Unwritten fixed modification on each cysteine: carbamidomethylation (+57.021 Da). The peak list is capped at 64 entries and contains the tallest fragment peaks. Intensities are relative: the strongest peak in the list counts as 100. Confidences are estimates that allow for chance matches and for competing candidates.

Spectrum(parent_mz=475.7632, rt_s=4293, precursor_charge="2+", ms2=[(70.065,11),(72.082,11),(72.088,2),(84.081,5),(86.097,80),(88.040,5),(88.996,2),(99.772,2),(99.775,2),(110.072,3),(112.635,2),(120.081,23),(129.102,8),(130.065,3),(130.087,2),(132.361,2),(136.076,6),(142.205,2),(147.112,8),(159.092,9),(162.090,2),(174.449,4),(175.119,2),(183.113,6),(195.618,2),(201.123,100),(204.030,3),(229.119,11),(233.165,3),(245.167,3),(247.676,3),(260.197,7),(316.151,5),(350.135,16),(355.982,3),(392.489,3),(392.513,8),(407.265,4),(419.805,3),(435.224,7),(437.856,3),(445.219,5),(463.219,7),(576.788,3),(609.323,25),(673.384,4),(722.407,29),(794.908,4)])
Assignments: y1 at 147.112; y2 at 260.197; y3 at 407.265; y5 at 609.323; y6 at 722.407; b2 at 229.119; y1-H2O at 129.102; y1-NH3 at 130.087; a1 at 88.040; a2 at 201.123; int(LSD) at 316.151; int(SDF) at 350.135; int(LSDF) at 463.219; imm K-NH3 at 84.081; imm L/I at 86.097; imm F at 120.081
Peptide call: DLLSDFIK (confidence 98%)
Chemical formula: C44H71N9O14
Theoretical neutral mass: 949.5120 Da
Error: -0.2 ppm
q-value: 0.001
From protein: Small ribosomal subunit protein mS31 (G4VQ06)
Taxon: Schistosoma mansoni
Precursor neutral mass: 949.512 Da

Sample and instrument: Source species: Schistosoma mansoni. Sample details: material: esophageal fragment; time: adult, 45 days after mouse infection. Digestion of the proteins employed trypsin.